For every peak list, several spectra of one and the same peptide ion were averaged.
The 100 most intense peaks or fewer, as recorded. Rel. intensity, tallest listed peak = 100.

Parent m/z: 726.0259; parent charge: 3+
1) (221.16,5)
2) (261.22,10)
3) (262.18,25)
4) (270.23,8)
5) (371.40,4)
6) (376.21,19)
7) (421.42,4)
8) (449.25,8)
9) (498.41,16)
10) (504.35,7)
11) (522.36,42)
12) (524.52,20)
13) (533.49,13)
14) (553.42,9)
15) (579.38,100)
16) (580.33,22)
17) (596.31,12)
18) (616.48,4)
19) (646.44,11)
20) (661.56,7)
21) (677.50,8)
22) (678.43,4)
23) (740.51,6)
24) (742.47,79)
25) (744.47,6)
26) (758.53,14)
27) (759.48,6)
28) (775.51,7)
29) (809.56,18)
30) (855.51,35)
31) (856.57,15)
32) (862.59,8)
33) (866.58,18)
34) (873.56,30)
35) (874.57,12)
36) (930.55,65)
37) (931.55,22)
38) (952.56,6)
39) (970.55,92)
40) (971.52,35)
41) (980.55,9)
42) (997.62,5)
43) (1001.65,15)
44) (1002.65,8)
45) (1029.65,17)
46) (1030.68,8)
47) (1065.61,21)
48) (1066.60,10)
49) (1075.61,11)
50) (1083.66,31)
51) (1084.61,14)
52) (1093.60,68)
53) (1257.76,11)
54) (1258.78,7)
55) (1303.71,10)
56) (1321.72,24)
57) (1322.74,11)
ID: LRDIM[Oxidation]LDGYIDLYGPYDK
Probability: 0.99
Mods: oxidation on M5
Chemical formula: C99H150N22O31S
Theoretical neutral mass: 2175.0558 Da
Matched intensity: 76%
Backbone bonds with an ion: 12 of 17
Residues whose order the peaks leave open: L1-R2, D3-I4, M5-L6, P15-Y16, D17-K18
What each peak is: {"262.18": "y2", "270.23": "b2", "498.41": "b4", "504.35": "y4-H2O", "522.36": "y4", "533.49": "y9-H2O²⁺", "579.38": "y5", "580.33": "y5 iso1", "661.56": "b11²⁺", "740.51": "b6-H2O", "742.47": "y6", "758.53": "b6", "759.48": "b6 iso1", "855.51": "y7", "856.57": "y7 iso1", "873.56": "b7", "874.57": "b7 iso1", "930.55": "b8", "931.55": "b8 iso1", "952.56": "y8-H2O", "970.55": "y8", "971.52": "y8 iso1", "1065.61": "y9-H2O or a9", "1075.61": "b9-H2O", "1083.66": "y9", "1084.61": "y9 iso1", "1093.60": "b9", "1303.71": "y11", "1321.72": "b11", "1322.74": "b11 iso1"}

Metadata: The origin of the sample is Zea mays. Fragmentation | HCD. MS2 resolution: low (0.5 m/z tolerance).